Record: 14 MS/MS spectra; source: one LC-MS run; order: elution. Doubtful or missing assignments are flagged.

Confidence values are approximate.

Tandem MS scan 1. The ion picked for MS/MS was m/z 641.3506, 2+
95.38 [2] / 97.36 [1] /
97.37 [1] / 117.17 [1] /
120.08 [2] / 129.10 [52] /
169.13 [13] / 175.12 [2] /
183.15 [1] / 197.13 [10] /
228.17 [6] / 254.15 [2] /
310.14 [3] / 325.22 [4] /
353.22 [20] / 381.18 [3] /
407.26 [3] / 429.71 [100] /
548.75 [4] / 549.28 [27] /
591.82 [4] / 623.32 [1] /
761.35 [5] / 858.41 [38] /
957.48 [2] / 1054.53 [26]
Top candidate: VKPVPPDPNYR, 99%
Precursor error: -0.8 ppm; Cleavages seen: 7 of 10; From protein: Murein endopeptidase, Metallo peptidase, MEROPS family M74 (Pden_2659, A1B5F2); Neutral mass: 1280.687 Da; Order not shown by the fragments: P6-D7, P8-Y10
What each peak is:
429.71 → y7++
858.41 → y7+
549.28 → y4+
1054.53 → y9+
169.13 → int. PV-CO
197.13 → int. PV
228.17 → b2+
761.35 → y6+
591.82 → y10++
325.22 → b3+
407.26 → b4-NH3+
310.14 → int. PPD
381.18 → y6++
957.48 → y8+
175.12 → y1+

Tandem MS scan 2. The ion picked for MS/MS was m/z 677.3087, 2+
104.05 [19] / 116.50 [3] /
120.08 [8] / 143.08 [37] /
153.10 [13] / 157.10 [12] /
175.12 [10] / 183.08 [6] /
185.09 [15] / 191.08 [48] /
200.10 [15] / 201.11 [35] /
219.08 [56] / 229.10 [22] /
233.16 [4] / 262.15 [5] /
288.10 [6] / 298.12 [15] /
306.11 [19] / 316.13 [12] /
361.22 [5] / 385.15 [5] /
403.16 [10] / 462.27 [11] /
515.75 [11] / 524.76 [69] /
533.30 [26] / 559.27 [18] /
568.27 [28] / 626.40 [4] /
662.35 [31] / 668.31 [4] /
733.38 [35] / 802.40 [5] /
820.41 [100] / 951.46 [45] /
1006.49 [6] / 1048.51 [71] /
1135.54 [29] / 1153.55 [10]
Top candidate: SMSPMSAEATVSR, 99%
Precursor error: -2.6 ppm; Cleavages seen: 11 of 12; From protein: Lon protease (lon, A1B832); Neutral mass: 1352.603 Da; Order not shown by the fragments: S1-M2
What each peak is:
820.41 → y8+
1048.51 → y10+
524.76 → y10++
219.08 → b2+
191.08 → a2+
951.46 → y9+
733.38 → y7+
201.11 → int. PM-CO
662.35 → y6+
1135.54 → y11+
568.27 → y11++
533.30 → y5+
229.10 → int. PM
104.05 → M immonium
306.11 → b3+
559.27 → y11-H2O++
185.09 → int. SP
298.12 → int. MSP-H2O
157.10 → int. SP-CO
316.13 → int. MSP
515.75 → y10-H2O++
462.27 → y4+
403.16 → b4+
175.12 → y1+
288.10 → b3-H2O+
361.22 → y3+
262.15 → y2+
802.40 → y8-H2O+
385.15 → b4-H2O+

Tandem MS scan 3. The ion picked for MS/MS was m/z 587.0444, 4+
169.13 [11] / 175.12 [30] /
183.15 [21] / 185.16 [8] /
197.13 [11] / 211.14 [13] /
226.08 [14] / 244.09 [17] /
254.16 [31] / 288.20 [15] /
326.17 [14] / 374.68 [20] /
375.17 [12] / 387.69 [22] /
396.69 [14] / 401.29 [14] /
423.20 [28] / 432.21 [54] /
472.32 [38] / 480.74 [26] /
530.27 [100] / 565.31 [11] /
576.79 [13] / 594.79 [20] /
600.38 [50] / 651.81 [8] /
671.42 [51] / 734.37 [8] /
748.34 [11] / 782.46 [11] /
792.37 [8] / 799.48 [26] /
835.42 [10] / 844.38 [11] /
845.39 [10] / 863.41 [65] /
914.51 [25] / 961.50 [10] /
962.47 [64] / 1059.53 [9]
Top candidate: RPHQDGTAPVENEDQAQALIR, 99%
Precursor error: -1.5 ppm; Cleavages seen: 15 of 20; From protein: Oxidoreductase domain protein (Pden_1680, A1B2N3); Neutral mass: 2344.148 Da; Order not shown by the fragments: R1-P2, H3-T7
What each peak is:
530.27 → b10++
863.41 → b8+
432.21 → b8++
671.42 → y6+
600.38 → y5+
472.32 → y4+
254.16 → b2+
175.12 → y1+
423.20 → b8-H2O++
480.74 → b9++
799.48 → y7+
914.51 → y8+
387.69 → b7-H2O++
594.79 → b11++
244.09 → int. QD
288.20 → y2+
396.69 → b7++
326.17 → int. PVE
401.29 → y3+
169.13 → int. PV-CO
197.13 → int. PV
835.42 → a8+
845.39 → b8-H2O+
1059.53 → b10+
792.37 → b7+
651.81 → b12++

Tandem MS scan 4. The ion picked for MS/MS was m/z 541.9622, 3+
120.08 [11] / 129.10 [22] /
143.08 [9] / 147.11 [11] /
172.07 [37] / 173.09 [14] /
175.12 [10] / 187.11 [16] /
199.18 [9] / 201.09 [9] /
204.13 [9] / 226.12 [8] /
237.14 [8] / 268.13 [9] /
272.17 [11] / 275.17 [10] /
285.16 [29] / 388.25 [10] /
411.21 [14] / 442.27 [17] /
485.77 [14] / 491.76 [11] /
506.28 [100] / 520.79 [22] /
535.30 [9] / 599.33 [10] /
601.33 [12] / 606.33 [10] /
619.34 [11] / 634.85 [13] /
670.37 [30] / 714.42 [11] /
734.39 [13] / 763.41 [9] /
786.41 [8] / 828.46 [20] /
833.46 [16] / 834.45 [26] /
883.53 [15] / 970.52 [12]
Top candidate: NGLAAGAVHVIDPHPR, 99%
Precursor error: +0.4 ppm; Cleavages seen: 11 of 15; From protein: Pyrroline-5-carboxylate reductase (proC, A1B446); Neutral mass: 1622.865 Da; Order not shown by the fragments: N1-G2, G6-A7, I11-D12, P13-H14
What each peak is:
506.28 → y4+
172.07 → b2+
670.37 → y13++
285.16 → b3+
833.46 → y7+
485.77 → y8++
734.39 → y6+
634.85 → y12++
970.52 → y8+
272.17 → y2+
599.33 → y11++
175.12 → y1+
143.08 → int. AA
268.13 → b3-NH3+
535.30 → y9++
237.14 → int. VH

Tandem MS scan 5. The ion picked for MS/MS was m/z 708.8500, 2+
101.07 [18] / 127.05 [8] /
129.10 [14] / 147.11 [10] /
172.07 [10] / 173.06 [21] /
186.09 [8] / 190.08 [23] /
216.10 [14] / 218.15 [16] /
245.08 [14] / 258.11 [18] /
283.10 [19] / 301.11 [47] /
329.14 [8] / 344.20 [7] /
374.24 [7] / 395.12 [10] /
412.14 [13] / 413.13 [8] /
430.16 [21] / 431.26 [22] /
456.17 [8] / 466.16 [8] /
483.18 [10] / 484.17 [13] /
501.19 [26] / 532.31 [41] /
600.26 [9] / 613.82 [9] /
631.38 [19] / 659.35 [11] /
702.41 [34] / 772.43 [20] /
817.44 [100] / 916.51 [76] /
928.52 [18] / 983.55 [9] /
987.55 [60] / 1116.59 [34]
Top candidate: AADCQGVIDQAVAR, 90%
From protein: Short-chain dehydrogenase/reductase SDR (Pden_0196, A1AYG8); Neutral mass: 1415.685 Da
What each peak is:
772.43 → y7+
928.52 → y9+
101.07 → Q immonium
258.11 → b3+
659.35 → y6+

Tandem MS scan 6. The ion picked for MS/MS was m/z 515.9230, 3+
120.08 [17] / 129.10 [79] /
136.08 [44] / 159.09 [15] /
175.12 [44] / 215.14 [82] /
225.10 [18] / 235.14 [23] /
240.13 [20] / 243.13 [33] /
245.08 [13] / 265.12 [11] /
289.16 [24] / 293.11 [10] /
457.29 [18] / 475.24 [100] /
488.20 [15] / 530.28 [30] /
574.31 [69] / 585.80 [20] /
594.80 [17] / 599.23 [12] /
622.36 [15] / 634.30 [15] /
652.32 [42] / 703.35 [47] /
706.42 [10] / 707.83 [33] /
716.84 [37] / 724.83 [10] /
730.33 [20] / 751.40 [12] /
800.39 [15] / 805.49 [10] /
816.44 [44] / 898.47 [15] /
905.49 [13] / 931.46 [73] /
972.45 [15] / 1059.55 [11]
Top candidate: LEDEKDLEVWNR, 99%
Precursor error: +0.1 ppm; Cleavages seen: 11 of 11; From protein: Ribonucleoside-diphosphate reductase subunit beta (Pden_4378, A1BA98); Neutral mass: 1544.747 Da; Order not shown by the fragments: none
What each peak is:
475.24 → y3+
215.14 → a2+
931.46 → y7+
574.31 → y4+
703.35 → y5+
816.44 → y6+
175.12 → y1+
652.32 → y10++
716.84 → y11++
243.13 → b2+
707.83 → y11-H2O++
530.28 → y8++
289.16 → y2+
730.33 → b6+
585.80 → y9-H2O++
594.80 → y9++
488.20 → int. DEKD
159.09 → W immonium
972.45 → b8+
245.08 → int. ED
1059.55 → y8+

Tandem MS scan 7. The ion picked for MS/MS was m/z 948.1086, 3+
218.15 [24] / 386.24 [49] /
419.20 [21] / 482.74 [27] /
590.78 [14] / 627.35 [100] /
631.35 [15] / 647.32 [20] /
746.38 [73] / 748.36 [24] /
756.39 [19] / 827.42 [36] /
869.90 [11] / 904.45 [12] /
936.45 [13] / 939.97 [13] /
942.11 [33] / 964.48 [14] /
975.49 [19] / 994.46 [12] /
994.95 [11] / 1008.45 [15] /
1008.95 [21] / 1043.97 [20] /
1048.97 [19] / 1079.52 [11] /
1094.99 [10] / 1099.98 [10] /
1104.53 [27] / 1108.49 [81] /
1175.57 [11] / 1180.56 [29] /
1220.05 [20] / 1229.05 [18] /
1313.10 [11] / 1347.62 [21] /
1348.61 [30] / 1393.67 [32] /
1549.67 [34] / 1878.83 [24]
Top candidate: RFDVIDGTAEAGDSDITDHAEPGSPAAK, 99%
Precursor error: -0.5 ppm; Cleavages seen: 18 of 27; From protein: Import inner membrane translocase, subunit Tim44 (Pden_2786, A1B5S6); Neutral mass: 2841.304 Da; Order not shown by the fragments: R1-D3, V4-I5, G7-T8, G12-D13, S14-D15, P22-S24, P25-A26
What each peak is:
627.35 → y7+
1108.49 → b21++
746.38 → b6+
386.24 → y4+
827.42 → y9+
1549.67 → b15+
942.11 → precursor-H2O+++
1348.61 → b27++
1180.56 → y12+
482.74 → y10++
1104.53 → b10+
1878.83 → b18+
748.36 → y15++
218.15 → y2+
1008.95 → b19++ isotope
1347.62 → b13+
419.20 → b3+
647.32 → y13++
1043.97 → b20++
1220.05 → b24-H2O++
756.39 → y8+
1048.97 → y22++
975.49 → b9+
1229.05 → b24++
631.35 → b5+
1008.45 → b19++
590.78 → y12++
964.48 → y10+
904.45 → b8+
1175.57 → b11+
1313.10 → b26++
1079.52 → y11+
869.90 → y18++
1099.98 → b21-NH3++

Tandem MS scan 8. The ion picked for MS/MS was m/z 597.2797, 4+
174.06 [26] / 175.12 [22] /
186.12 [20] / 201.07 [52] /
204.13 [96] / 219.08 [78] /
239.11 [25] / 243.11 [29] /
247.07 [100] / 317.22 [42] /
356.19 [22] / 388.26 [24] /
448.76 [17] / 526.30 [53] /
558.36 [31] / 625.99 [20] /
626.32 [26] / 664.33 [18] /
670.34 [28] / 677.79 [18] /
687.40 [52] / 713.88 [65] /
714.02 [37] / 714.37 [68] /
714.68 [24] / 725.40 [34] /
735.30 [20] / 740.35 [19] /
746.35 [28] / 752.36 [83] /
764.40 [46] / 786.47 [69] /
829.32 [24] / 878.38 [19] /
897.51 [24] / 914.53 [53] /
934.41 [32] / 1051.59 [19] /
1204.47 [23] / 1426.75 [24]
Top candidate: MDMDQTHTPMFHQVEGLALGK, 99%
Precursor error: -0.8 ppm; Cleavages seen: 13 of 20; From protein: Phenylalanine--tRNA ligase alpha subunit (pheS, A1B4B8); Neutral mass: 2385.090 Da; Order not shown by the fragments: D4-H7, P9-F11, G16-L17, G20-K21
What each peak is:
247.07 → b2+
204.13 → y2+
752.36 → y20+++
219.08 → a2+
786.47 → y8+
713.88 → y13++
914.53 → y9+
526.30 → y10++
687.40 → y7+
764.40 → y14++
317.22 → y3+
714.02 → y19+++
558.36 → y6+
670.34 → y18+++
239.11 → int. TH
1426.75 → y13+
897.51 → y9-NH3+
388.26 → y4+
186.12 → y2-H2O+
1051.59 → y10+
740.35 → int. PMFHQV
448.76 → y9-H2O++

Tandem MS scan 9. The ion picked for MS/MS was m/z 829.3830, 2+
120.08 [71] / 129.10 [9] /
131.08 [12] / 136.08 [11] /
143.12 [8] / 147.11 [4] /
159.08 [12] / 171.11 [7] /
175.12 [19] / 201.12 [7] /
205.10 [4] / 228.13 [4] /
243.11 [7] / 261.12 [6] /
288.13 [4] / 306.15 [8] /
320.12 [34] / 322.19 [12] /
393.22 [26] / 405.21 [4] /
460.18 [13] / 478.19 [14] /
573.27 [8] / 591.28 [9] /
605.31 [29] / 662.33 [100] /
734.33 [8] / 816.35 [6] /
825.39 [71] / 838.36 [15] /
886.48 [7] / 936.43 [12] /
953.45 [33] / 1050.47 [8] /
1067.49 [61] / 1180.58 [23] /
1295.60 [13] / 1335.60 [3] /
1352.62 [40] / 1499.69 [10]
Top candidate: SAFGDLNQYGPDAFR, 99%
Precursor error: -1.1 ppm; Cleavages seen: 12 of 14; From protein: methylmalonate-semialdehyde dehydrogenase (CoA acylating) (Pden_4479, A1BAJ9); Neutral mass: 1656.751 Da; Order not shown by the fragments: S1-A2, P11-D12
What each peak is:
662.33 → y6+
825.39 → y7+
120.08 → F immonium
1067.49 → y9+
1352.62 → y12+
320.12 → int. FGD
953.45 → y8+
605.31 → y5+
393.22 → y3+
1180.58 → y10+
175.12 → y1+
478.19 → b5+
1295.60 → y11+
460.18 → b5-H2O+
159.08 → b2+
131.08 → a2+
936.43 → y8-NH3+
322.19 → y2+
136.08 → Y immonium
1499.69 → y13+
591.28 → b6+
573.27 → b6-H2O+
306.15 → b3+
1050.47 → y9-NH3+
243.11 → int. NQ
816.35 → b8-NH3+
228.13 → int. LN
205.10 → int. FG
288.13 → b3-H2O+
1335.60 → y12-NH3+

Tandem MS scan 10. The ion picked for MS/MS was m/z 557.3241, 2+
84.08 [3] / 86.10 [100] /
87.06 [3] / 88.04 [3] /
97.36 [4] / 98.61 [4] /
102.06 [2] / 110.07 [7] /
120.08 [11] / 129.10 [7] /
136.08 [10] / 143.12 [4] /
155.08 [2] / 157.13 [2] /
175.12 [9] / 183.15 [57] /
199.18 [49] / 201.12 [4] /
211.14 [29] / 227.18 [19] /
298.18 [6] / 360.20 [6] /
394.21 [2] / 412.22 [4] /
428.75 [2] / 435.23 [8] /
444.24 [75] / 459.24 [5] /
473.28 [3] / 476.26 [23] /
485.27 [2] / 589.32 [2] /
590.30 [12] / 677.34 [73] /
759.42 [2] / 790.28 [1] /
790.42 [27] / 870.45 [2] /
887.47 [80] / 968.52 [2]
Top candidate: ILPLSNPFGR, 75%; or IIPLSNPFGR, 25%
Neutral mass: 1112.634 Da
What each peak is (first sequence):
86.10 → L/I immonium
887.47 → y8+
444.24 → y8++
677.34 → y6+
183.15 → int. LP-CO
199.18 → a2+
211.14 → int. LP
790.42 → y7+
476.26 → y4+
227.18 → b2+
590.30 → y5+
120.08 → F immonium
175.12 → y1+
435.23 → y8-H2O++
298.18 → int. PLS
459.24 → y4-NH3+
201.12 → int. LS
412.22 → int. PLSN
87.06 → N immonium
870.45 → y8-NH3+

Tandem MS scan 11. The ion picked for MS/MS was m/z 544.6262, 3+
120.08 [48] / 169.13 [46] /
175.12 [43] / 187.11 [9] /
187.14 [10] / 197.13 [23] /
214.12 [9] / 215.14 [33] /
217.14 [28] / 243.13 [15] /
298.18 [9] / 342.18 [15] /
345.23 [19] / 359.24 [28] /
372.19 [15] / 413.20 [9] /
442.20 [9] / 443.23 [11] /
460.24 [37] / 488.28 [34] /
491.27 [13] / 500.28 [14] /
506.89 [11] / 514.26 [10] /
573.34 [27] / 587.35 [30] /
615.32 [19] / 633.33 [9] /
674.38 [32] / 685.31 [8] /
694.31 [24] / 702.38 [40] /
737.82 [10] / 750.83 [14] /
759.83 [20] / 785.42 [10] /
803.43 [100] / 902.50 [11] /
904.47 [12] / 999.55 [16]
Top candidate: ELFAATPVTDVEAIR, 99%
Precursor error: +0.1 ppm; Cleavages seen: 9 of 14; From protein: ABC transporter related protein (Pden_1667, A1B2M0); Neutral mass: 1630.857 Da; Order not shown by the fragments: E1-L2, F3-T6, A13-I14
What each peak is:
803.43 → y7+
120.08 → F immonium
169.13 → int. PV-CO
175.12 → y1+
702.38 → y6+
488.28 → y4+
215.14 → a2+
587.35 → y5+
359.24 → y3+
197.13 → int. PV
615.32 → b6-H2O+
999.55 → y9+
372.19 → b3-H2O+
243.13 → b2+
500.28 → y9++
491.27 → y9-H2O++
902.50 → y8+
443.23 → b4-H2O+
514.26 → b5-H2O+
785.42 → y7-H2O+
633.33 → b6+
298.18 → int. TPV
413.20 → int. PVTD
Likely co-fragmented peptide: VNQIGTLTETLDAVR (3+, m/z 543.96): b2+ 214.12, b3+ 342.18, y3+ 345.23, y5+ 573.34, y6+ 674.38

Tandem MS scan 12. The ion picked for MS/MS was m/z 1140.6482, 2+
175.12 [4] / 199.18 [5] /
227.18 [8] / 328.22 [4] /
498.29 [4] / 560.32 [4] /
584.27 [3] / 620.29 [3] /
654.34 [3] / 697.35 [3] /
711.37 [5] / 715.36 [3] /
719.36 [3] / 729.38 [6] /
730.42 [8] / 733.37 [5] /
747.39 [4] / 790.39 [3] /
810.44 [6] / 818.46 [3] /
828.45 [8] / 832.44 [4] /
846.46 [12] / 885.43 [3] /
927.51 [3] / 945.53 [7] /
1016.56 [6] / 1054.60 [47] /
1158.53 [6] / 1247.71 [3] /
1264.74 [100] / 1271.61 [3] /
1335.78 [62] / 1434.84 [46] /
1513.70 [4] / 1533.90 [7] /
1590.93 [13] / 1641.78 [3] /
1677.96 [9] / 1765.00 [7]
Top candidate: IITSTSSGVVAPIPNLGLSNALR, 99%
Precursor error: -1.3 ppm; Cleavages seen: 13 of 22; From protein: Short-chain dehydrogenase/reductase SDR (Pden_3419, A1B7J6); Neutral mass: 2279.282 Da; Order not shown by the fragments: S4-T5, P12-I13, P14-L16, G17-L18, S19-L22
What each peak is:
1264.74 → y12+
1335.78 → y13+
1054.60 → y10+
1434.84 → y14+
1590.93 → y16+
846.46 → b9+
1677.96 → y17+
227.18 → b2+
730.42 → y7+
828.45 → b9-H2O+
1533.90 → y15+
1765.00 → y18+
945.53 → b10+
1016.56 → b11+
729.38 → b8-H2O+
199.18 → a2+
747.39 → b8+
560.32 → y5+
498.29 → b5-H2O+
328.22 → b3+
175.12 → y1+
927.51 → b10-H2O+
818.46 → a9+
1247.71 → y12-NH3+

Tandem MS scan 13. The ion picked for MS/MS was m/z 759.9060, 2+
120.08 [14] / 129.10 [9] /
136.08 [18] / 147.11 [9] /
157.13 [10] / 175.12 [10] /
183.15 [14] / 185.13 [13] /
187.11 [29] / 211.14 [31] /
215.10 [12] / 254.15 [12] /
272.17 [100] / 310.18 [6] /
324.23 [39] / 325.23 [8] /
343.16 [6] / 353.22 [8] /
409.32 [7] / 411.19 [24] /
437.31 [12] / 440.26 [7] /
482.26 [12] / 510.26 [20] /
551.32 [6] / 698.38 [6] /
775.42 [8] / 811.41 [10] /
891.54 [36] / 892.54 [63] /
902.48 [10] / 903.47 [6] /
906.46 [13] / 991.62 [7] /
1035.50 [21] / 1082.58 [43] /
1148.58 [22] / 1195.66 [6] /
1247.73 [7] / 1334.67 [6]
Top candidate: LASVLEMEASDLLK, 90%
Precursor error: -2.4 ppm; Cleavages seen: 6 of 13; From protein: Transcriptional regulator, XRE family (Pden_3171, A1B6V8); Neutral mass: 1517.797 Da; Order not shown by the fragments: L1-A2, S3-V4, E8-L13
What each peak is:
1148.58 → y10+
1035.50 → y9+
906.46 → y8+
185.13 → b2+
254.15 → b3-H2O+
157.13 → a2+
129.10 → y1-H2O+
147.11 → y1+
775.42 → y7+
353.22 → b4-H2O+
Likely co-fragmented peptide: LPILPLTDGVIDPR (2+, m/z 759.95): y1+ 175.12, b2+ 211.14, y2+ 272.17, b3+ 324.23, b4+ 437.31, y10+ 1082.58, b12+ 1247.73

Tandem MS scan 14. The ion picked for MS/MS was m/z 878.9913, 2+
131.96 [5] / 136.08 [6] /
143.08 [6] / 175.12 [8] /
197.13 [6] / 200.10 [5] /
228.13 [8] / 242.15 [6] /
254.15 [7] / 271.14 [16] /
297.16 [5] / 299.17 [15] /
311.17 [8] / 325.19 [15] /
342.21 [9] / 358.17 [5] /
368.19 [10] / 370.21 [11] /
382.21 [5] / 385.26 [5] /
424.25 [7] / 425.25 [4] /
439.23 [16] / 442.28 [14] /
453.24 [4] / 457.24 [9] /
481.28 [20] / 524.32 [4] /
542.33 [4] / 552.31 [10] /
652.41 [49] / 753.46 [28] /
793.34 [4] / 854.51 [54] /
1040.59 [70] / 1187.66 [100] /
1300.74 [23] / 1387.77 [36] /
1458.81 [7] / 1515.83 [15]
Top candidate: AAVGASIFWTTPIGPLR, 99%
Precursor error: +0.5 ppm; Cleavages seen: 13 of 16; From protein: Outer membrane protein assembly factor BamA (bamA, A1B971); Neutral mass: 1755.968 Da; Order not shown by the fragments: P12-I13, P15-L16
What each peak is:
1187.66 → y10+
1040.59 → y9+
854.51 → y8+
652.41 → y6+
1387.77 → y12+
753.46 → y7+
1300.74 → y11+
439.23 → b6-H2O+
1515.83 → y14+
299.17 → b4+
442.28 → y4+
370.21 → b5+
552.31 → b7-H2O+
342.21 → a5+
457.24 → b6+
228.13 → int. AVG
175.12 → y1+
1458.81 → y13+
143.08 → b2+
242.15 → b3+
385.26 → y3+
425.25 → y4-NH3+

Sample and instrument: The sample analysed here came from Paracoccus denitrificans SD1. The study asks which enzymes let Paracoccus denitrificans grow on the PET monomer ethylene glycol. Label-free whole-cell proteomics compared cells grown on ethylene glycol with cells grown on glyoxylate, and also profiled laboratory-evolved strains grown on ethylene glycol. Sample details: material: cells. Digestion enzyme: trypsin. The instrument in this experiment was Orbitrap Exploris 480; ions were fragmented by HCD.